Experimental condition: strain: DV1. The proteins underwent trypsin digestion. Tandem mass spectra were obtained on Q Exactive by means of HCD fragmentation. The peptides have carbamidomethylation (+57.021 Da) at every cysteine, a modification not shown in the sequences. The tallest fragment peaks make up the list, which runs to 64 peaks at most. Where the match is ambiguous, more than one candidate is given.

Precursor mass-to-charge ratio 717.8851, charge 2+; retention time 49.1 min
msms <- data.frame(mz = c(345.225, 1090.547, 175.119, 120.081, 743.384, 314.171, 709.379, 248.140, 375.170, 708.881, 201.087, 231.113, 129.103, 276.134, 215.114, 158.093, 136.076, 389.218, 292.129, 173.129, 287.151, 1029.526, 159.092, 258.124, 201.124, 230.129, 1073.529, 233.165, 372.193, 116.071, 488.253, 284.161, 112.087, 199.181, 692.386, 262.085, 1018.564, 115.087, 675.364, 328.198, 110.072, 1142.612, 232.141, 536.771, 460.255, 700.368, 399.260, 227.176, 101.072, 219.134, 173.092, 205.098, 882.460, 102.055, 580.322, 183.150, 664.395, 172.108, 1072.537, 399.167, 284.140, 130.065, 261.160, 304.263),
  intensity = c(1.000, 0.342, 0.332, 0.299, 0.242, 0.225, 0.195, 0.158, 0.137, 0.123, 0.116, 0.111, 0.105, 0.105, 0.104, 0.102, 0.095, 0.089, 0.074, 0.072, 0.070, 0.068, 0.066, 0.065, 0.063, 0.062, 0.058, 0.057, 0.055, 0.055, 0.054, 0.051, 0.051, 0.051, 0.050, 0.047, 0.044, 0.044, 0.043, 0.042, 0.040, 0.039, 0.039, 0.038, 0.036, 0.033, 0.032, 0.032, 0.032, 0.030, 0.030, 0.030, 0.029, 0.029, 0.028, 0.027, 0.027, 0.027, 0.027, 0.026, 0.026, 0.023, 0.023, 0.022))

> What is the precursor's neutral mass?
It is 1433.756 Da, since (m/z − 1.00728) × 2 gives that value.

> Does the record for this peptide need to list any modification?
No, none to report.

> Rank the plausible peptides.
{"QFLFRPWDIGR": "99%"}

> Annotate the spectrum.
ion	m/z
y1 +R	175.12
y2 +G	232.14
y3 +I	345.23
y4 +D	460.26
y6 +PW	743.38
y6++	372.19
y9++ +LFR	580.32
b2 +QF	276.13
b3 +L	389.22
b5 +FR	692.39
b8 +PWD	1090.55
y1-NH3	158.09
y2-NH3	215.11
y3-NH3	328.20
y7-NH3	882.46
y8-NH3	1029.53
y9-NH3	1142.61
b2-H2O	258.12
b5-NH3	675.36
b8-H2O	1072.54
b8-NH3	1073.53
b8-H2O++	536.77
a1	101.07
a2	248.14
a5	664.40
precursor-H2O++	708.88
precursor-NH3++	709.38
internal FL-CO	233.17
internal FL	261.16
internal PW	284.14
internal PWD	399.17
R-NH3 immonium	112.09
F immonium	120.08
W immonium	159.09

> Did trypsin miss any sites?
Zero.

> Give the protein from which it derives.
E1 ubiquitin-activating enzyme (A0A1I8ICF6), residues 629 to 639 (other genes whose proteins hold it: 7).

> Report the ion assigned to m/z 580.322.
m/z 580.322 is labelled y9++, which refers to the last 9 residues (LFRPWDIGR), charge 2+.

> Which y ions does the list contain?
y1, y2, y3, y4, y6 and y9.